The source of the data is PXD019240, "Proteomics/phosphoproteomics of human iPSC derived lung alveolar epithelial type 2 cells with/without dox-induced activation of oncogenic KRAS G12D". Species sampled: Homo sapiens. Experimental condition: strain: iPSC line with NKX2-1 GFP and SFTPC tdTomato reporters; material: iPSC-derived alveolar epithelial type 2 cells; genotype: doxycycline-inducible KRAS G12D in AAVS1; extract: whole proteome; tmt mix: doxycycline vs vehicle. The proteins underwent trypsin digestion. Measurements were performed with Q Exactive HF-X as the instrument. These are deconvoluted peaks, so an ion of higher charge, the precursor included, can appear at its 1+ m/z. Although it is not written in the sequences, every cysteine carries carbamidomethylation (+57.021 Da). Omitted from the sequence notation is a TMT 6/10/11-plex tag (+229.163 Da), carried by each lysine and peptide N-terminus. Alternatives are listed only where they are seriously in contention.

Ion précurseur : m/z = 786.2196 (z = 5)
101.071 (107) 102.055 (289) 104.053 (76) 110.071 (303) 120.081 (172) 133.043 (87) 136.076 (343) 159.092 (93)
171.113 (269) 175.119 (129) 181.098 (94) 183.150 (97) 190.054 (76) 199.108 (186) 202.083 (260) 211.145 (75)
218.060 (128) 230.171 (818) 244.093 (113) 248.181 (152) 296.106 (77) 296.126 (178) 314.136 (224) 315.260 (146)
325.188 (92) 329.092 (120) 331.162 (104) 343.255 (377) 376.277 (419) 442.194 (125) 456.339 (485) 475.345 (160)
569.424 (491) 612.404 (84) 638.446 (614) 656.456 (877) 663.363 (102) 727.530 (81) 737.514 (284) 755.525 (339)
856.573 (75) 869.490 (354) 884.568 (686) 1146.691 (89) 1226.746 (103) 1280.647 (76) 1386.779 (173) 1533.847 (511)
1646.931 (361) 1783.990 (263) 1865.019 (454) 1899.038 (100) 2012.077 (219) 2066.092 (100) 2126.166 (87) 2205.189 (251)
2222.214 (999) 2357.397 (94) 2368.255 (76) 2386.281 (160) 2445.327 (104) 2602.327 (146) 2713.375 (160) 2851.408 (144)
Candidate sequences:
1) ILLSVEPTDQGCYPLNNHLFCKPCHVK (confidence 0.99)
PTMs: only the fixed ones | Elemental formula: C167[13C]12H283N42[15N]3O47S3 | Calculated monoisotopic mass: 3926.0614 Da | Precursor mass error: +0.1 ppm | Share of listed intensity explained: 83% | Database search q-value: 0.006 | Species: Homo sapiens | Neutral mass: 3926.062 Da | Order not fixed by the main ion series: P7-Q10, G11-Y13, P14-L15, P23-C24
Ion assignments: y1 at 376.277, y2 at 475.345, y3 at 612.404, y5 at 869.490, y6 at 1226.746, y7 at 1386.779, y8 at 1533.847, y9 at 1646.931, y10 at 1783.990, y12 at 2012.077, y14 at 2222.214, y17 at 2602.327, b1 at 343.255, b2 at 456.339, b3 at 569.424, b4 at 656.456, b5 at 755.525, b6 at 884.568, y14-NH3 at 2205.189, y15-NH3 at 2368.255, y18-NH3 at 2713.375, b4-H2O at 638.446, b5-H2O at 737.514, a1 at 315.260, a5 at 727.530, a6 at 856.573, internal PT-CO at 171.113, internal PT-H2O at 181.098, internal PL-CO at 183.150, internal PT at 199.108, internal PL at 211.145, internal GC at 218.060, internal DQ at 244.093, internal PTD-H2O at 296.126, internal PTD at 314.136, internal PLN at 325.188, internal PTDQ at 442.194, immonium Q at 101.071, immonium E at 102.055, immonium H at 110.071, immonium F at 120.081, immonium C(cam) at 133.043, immonium Y at 136.076, tag ion at 230.171